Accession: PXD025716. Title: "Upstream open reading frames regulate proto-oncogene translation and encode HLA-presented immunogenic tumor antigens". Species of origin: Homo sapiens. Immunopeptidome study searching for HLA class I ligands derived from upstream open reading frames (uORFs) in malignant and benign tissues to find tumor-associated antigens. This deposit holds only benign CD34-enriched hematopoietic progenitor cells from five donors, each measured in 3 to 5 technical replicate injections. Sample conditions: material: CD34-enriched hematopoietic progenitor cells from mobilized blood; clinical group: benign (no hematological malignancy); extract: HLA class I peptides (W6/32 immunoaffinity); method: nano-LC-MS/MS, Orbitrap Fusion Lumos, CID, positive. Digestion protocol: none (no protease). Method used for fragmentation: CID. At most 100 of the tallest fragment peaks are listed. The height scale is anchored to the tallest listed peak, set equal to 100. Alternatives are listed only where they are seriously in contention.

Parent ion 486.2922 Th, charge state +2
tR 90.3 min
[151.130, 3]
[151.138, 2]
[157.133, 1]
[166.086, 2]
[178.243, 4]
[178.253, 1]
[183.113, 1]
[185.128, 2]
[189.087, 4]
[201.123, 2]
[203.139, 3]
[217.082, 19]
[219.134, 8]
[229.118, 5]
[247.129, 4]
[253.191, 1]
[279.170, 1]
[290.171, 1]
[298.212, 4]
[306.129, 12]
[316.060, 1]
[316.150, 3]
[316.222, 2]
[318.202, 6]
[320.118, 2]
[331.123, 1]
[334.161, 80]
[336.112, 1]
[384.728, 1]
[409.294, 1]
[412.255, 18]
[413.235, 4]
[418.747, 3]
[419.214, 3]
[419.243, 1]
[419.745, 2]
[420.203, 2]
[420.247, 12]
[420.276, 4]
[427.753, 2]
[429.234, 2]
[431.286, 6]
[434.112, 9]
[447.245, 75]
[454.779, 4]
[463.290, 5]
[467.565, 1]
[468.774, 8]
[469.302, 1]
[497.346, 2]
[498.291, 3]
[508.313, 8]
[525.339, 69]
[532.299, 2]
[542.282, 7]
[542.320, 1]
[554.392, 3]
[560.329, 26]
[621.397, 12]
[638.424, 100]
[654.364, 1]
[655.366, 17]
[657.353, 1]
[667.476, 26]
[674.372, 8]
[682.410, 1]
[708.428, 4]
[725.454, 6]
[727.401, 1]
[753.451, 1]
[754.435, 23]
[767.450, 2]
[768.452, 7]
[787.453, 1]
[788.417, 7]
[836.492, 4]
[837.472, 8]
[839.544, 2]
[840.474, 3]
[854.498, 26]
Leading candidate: ALLNILSEV (99%)
PTMs: none
Elemental formula: C44H78N10O14
Explained intensity: 68%
Bonds covered: 7 of 8
Protein: Ubiquitin-like modifier-activating enzyme 6 (UBA6, A0AVT1)
Position in protein: 782-790
Annotated peaks: 157.133 (a2), 183.113 (internal LS-H2O), 185.128 (b2), 189.087 (internal SE-CO), 201.123 (internal LS), 217.082 (internal SE), 229.118 (y2-H2O), 247.129 (y2), 298.212 (b3), 316.150 (y3-H2O), 334.161 (y3), 412.255 (b4), 429.234 (y4-H2O), 447.245 (y4), 497.346 (a5), 508.313 (b5-NH3), 525.339 (b5), 542.320 (y5-H2O), 560.329 (y5), 621.397 (b6-NH3), 638.424 (b6), 674.372 (y6), 708.428 (b7-NH3), 725.454 (b7), 787.453 (y7), 836.492 (b8-H2O), 837.472 (b8-NH3), 854.498 (b8)